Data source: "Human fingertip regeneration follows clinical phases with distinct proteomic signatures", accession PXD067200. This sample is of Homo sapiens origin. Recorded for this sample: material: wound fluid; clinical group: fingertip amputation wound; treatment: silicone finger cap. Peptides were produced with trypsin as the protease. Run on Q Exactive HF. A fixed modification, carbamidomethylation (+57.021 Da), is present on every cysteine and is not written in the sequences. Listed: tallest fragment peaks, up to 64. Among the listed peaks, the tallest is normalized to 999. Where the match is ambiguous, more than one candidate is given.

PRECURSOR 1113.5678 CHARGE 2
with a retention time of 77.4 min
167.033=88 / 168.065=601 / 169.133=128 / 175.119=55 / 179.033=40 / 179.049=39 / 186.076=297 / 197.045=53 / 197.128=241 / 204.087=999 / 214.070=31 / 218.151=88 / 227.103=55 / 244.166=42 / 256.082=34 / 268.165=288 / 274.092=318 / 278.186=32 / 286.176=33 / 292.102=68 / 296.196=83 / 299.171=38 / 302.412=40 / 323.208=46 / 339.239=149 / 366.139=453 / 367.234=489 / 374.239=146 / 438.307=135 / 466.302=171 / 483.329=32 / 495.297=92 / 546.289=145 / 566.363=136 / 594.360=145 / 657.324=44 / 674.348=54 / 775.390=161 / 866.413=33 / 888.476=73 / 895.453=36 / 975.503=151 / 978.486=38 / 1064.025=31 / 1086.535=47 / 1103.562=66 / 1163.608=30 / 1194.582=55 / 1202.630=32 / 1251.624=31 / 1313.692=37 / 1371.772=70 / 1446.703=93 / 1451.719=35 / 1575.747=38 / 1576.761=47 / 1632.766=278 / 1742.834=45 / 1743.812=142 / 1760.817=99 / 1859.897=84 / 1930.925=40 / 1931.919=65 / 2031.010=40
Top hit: VPVAVQGEDT[+27.9949]VQSLTQGDGVAK
How sure: 0.90
Precursor mass error: +1.6 ppm
Intensity explained: 52%
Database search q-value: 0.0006
Identified fragments:
167.033=88 <unassigned> / 168.065=601 <unassigned> / 169.133=128 <a2> / 175.119=55 <unassigned> / 179.033=40 <unassigned> / 179.049=39 <unassigned> / 186.076=297 <unassigned> / 197.045=53 <unassigned> / 197.128=241 <b2> / 204.087=999 <unassigned> / 214.070=31 <unassigned> / 218.151=88 <y2> / 227.103=55 <unassigned> / 244.166=42 <unassigned> / 256.082=34 <unassigned> / 268.165=288 <internal PVA> / 274.092=318 <unassigned> / 278.186=32 <b3-H2O> / 286.176=33 <unassigned> / 292.102=68 <unassigned> / 296.196=83 <b3> / 299.171=38 <internal AVQ> / 302.412=40 <unassigned> / 323.208=46 <unassigned> / 339.239=149 <a4> / 366.139=453 <unassigned> / 367.234=489 <b4> / 374.239=146 <y4> / 438.307=135 <a5> / 466.302=171 <b5> / 483.329=32 <unassigned> / 495.297=92 <unassigned> / 546.289=145 <y6> / 566.363=136 <a6> / 594.360=145 <b6> / 657.324=44 <y7-NH3> / 674.348=54 <y7> / 775.390=161 <y8> / 866.413=33 <unassigned> / 888.476=73 <y9> / 895.453=36 <b9> / 975.503=151 <y10> / 978.486=38 <unassigned> / 1064.025=31 <y21^2> / 1086.535=47 <y11-NH3> / 1103.562=66 <y11> / 1163.608=30 <unassigned> / 1194.582=55 <unassigned> / 1202.630=32 <y12> / 1251.624=31 <b12> / 1313.692=37 <unassigned> / 1371.772=70 <unassigned> / 1446.703=93 <y14> / 1451.719=35 <b14> / 1575.747=38 <y15> / 1576.761=47 <y15+i> / 1632.766=278 <y16> / 1742.834=45 <y17-H2O> / 1743.812=142 <y17-NH3> / 1760.817=99 <y17> / 1859.897=84 <y18> / 1930.925=40 <y19> / 1931.919=65 <y19+i> / 2031.010=40 <unassigned>